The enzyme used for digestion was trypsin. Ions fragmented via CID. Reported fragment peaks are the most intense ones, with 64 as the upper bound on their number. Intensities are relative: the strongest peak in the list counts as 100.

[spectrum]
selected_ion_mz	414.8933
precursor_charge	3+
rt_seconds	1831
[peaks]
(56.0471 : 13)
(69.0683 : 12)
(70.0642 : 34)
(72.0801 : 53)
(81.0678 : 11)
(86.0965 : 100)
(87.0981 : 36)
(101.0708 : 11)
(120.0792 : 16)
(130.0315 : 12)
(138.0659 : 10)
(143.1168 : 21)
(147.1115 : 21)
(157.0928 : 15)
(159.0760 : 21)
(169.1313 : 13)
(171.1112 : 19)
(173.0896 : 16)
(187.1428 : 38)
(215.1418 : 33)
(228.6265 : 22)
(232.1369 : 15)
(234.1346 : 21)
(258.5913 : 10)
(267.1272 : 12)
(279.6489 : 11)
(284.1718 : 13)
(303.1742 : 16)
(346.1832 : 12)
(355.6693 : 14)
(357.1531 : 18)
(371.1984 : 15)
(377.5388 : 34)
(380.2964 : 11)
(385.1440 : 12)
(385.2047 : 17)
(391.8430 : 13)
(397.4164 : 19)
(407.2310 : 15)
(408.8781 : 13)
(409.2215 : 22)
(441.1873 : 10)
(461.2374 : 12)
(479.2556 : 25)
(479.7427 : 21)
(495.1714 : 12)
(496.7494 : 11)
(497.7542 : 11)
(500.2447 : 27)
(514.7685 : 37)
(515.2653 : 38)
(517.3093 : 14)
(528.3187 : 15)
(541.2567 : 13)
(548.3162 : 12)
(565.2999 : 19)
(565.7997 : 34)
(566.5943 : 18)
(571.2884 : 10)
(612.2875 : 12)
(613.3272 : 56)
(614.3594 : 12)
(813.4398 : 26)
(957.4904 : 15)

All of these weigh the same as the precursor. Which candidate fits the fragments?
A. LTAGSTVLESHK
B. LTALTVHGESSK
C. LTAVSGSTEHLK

LTAGSTVLESHK, option A. Per candidate, the matched b and y ions number 12 for A, 6 for B and 6 for C.

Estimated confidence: 0.99
Fragment annotation: y1+ (147.1115) | y2+ (284.1718) | y3+ (371.1984) | y4+ (500.2447) | y5+ (613.3272) | y7+ (813.4398) | y7++ (407.2310) | y9+ (957.4904) | y9++ (479.2556) | y10++ (514.7685) | y11++ (565.2999) | b2+ (215.1418) | a2+ (187.1428) | prec-NH3+++ (409.2215) | immonium V (72.0801) | immonium L/I (86.0965) | y10++ M+1 (515.2653)